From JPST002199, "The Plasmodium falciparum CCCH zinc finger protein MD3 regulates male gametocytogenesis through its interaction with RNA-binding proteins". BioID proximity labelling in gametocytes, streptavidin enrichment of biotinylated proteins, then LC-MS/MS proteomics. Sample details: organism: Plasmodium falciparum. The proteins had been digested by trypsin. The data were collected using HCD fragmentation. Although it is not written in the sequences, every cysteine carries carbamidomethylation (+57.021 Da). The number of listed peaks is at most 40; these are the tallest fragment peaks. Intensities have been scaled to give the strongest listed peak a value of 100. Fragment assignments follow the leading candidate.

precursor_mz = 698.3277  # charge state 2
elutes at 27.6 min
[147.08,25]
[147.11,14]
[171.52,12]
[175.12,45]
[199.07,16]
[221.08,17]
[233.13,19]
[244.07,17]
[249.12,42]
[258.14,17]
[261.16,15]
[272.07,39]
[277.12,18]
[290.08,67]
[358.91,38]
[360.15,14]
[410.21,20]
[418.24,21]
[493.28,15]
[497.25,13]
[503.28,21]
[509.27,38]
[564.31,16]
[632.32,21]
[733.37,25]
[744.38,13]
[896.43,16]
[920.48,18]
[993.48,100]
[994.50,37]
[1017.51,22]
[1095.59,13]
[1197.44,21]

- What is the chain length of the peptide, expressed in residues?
  11 residues in total.

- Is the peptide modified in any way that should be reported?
  No reportable modification.

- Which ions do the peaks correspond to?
  147.11  y1 +K
503.28  y4 +DLQ
632.32  y5 +E
733.37  y6 +T
896.43  y7 +Y
993.48  y8 +P
497.25  y8 2+
290.08  b2 +EC
258.14  y2-NH3
272.07  b2-H2O

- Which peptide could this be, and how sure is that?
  {"ECLPYTEDLQK": 0.99}

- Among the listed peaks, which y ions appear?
  y1, y4, y5, y6, y7 and y8.

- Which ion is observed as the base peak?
  Assignment for m/z 993.48: y8, i.e. the last 8 residues (PYTEDLQK), charge 1+.

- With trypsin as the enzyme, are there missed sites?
  None present.

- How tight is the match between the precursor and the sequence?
  Calculated m/z 698.3267 implies an error of +1.5 ppm.